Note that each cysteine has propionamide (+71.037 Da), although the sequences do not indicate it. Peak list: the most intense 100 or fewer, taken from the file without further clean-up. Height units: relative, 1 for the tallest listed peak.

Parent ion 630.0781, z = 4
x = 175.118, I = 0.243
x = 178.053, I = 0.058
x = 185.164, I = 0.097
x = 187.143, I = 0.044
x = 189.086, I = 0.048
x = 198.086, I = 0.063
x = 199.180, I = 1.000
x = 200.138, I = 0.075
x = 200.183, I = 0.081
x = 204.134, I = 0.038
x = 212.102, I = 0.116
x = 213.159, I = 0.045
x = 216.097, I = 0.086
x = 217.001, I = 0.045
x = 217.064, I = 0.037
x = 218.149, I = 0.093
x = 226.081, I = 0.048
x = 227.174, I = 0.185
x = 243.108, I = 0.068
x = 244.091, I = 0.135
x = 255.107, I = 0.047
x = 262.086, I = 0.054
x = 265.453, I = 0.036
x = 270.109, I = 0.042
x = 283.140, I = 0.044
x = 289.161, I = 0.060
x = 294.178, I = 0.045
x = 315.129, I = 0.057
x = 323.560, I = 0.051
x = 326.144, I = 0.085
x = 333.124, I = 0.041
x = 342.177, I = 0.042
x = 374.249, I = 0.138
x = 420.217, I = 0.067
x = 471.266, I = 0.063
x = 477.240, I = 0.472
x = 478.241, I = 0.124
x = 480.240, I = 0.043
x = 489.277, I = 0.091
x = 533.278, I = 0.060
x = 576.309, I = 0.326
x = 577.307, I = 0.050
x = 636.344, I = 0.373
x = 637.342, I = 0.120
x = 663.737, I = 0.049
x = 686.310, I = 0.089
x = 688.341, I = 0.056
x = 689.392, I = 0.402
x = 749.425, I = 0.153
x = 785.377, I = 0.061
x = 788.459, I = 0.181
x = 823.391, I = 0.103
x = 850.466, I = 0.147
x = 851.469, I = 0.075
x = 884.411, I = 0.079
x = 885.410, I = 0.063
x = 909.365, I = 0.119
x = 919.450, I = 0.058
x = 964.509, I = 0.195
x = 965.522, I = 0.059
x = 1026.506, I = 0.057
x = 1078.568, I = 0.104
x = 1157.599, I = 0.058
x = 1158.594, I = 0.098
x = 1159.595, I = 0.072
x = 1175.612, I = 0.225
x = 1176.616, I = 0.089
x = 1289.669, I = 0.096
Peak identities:
m/z 175.12: y1 +R
m/z 374.25: y3 +AK
m/z 489.28: y4 +D
m/z 636.34: y5 +F
m/z 749.43: y6 +I
m/z 850.47: y7 +T
m/z 964.51: y8 +N
m/z 1078.57: y9 +N
m/z 1175.61: y10 +P
m/z 1289.67: y11 +N
m/z 227.17: b2 +LI
m/z 471.27: y4-H2O
m/z 1157.60: y10-H2O
m/z 1158.59: y10-NH3
m/z 199.18: a2
m/z 198.09: int. NT-H2O
m/z 200.14: int. AK
m/z 212.10: int. NP
m/z 216.10: int. NT
m/z 243.11: int. NQ
m/z 244.09: int. GDA
m/z 262.09: int. M[Oxidation]N
m/z 315.13: int. GDAA
m/z 326.14: int. NPN
m/z 333.12: int. AM[Oxidation]N
m/z 342.18: int. NQV
m/z 200.18: a2 M+1
m/z 637.34: y5 M+1
m/z 851.47: y7 M+1
m/z 1159.60: y10-NH3 M+1
m/z 1176.62: y10 M+1
Leading candidate: LIGDAAKNQVAM[Oxidation]NPNNTIFDAKR
Confidence in the match: very high, 99%
Mods: oxidation on M12
Monoisotopic mass: 2516.2806 Da
Mass error: +1.1 ppm
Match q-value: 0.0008

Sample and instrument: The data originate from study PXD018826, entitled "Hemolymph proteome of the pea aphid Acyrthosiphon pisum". This sample is of Acyrthosiphon pisum origin. The sample: strain: LL01; material: hemolymph; extract: hemolymph supernatant, 2D gel spot, trypsin digest; fraction: 2D gel spot 7. The enzyme used for digestion was trypsin. Data acquired on Q Exactive.